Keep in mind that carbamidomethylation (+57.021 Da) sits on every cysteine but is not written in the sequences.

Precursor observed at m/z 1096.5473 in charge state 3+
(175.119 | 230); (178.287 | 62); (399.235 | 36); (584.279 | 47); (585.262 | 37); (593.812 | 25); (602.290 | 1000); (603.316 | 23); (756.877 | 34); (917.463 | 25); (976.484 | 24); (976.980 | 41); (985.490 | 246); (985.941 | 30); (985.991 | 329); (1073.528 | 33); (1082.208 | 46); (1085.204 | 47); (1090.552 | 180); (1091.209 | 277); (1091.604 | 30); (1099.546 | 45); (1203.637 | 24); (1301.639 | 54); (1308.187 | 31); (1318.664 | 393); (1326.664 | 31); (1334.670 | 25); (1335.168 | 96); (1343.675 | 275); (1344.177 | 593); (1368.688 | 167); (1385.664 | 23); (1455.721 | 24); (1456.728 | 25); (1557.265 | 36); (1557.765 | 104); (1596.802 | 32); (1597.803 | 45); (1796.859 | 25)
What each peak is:
m/z 602.29: y5
m/z 1344.18: b23^2 isotope
m/z 1318.66: b11
m/z 985.99: y17^2 isotope
m/z 1343.68: b23^2
m/z 985.49: y17^2
m/z 175.12: y1
m/z 1090.55: b9
m/z 1557.77: y27-NH3^2
m/z 1335.17: b23-NH3^2
m/z 1301.64: b11-NH3
m/z 584.28: y5-H2O
m/z 1099.55: y19^2
m/z 976.98: y17-NH3^2
m/z 585.26: y5-NH3
m/z 1557.27: b27^2
m/z 399.24: b3
m/z 756.88: b13^2
m/z 1073.53: b9-NH3
m/z 1456.73: b12 isotope
m/z 593.81: y10^2
m/z 1334.67: b23-H2O^2
m/z 976.48: y17-H2O^2
m/z 1203.64: b10
m/z 1455.72: b12
m/z 1385.66: y12-NH3
Peptide call: RIETLFTNDLDHGPYISETLRVDPTNDR [very likely, 90%]
Modifications: none
Formula: C142H223N41O49
Theoretical neutral mass: 3286.6218 Da
Matched intensity: 82%
Bonds covered: 9 of 27
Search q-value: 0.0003
Neutral mass: 3286.620 Da

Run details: Sample source (organism): Escherichia coli. Conditions of this sample: run type: fraction series; strain: K12; material: affinity pull-down eluate from cell lysate; genotype: SPA-tagged yacL; treatment: anti-FLAG pull-down, bait YacL; extract: sulfo-SDA crosslinked tryptic peptides, peptide size exclusion fraction; fraction: SEC fraction 07. Protein digestion was performed with trypsin. The data come from Orbitrap Fusion Lumos.